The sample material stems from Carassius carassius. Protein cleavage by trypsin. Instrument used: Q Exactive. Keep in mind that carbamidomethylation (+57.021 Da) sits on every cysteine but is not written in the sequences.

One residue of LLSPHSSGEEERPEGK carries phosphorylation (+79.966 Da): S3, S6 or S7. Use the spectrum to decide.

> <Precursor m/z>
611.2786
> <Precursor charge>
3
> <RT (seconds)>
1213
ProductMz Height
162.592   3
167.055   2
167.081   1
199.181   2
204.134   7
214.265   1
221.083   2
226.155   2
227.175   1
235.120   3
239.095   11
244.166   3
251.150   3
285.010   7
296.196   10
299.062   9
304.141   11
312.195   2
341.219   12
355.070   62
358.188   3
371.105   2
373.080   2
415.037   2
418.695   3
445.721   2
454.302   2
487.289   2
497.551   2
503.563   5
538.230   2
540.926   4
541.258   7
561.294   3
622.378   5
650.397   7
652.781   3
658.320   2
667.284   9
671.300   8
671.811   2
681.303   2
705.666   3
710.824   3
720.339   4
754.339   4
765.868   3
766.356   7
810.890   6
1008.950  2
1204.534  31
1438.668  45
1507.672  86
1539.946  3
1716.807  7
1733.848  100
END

LLS[+79.9663]PHSSGEEERPEGK, with S3 as the site. Looking at y12^2 at 671.300, y11 at 1204.534 and y13 at 1438.668, the match is with S3, not with S6. Placement on S3 fits y12^2 at 671.300, y11 at 1204.534 and y13 at 1438.668; placement on S7 does not.

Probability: 0.99
Annotated peaks: 1507.672 y14-H3PO4, 1438.668 y13, 1204.534 y11, 296.196 b3-H3PO4, 671.300 y12^2, 204.134 y2, 810.890 y15-H3PO4^2, 754.339 y14-H3PO4^2, 710.824 y13-H2O^2, 358.188 y6^2, 765.868 b14-H3PO4^2, 199.181 a2, 445.721 b9-H3PO4^2, 227.175 b2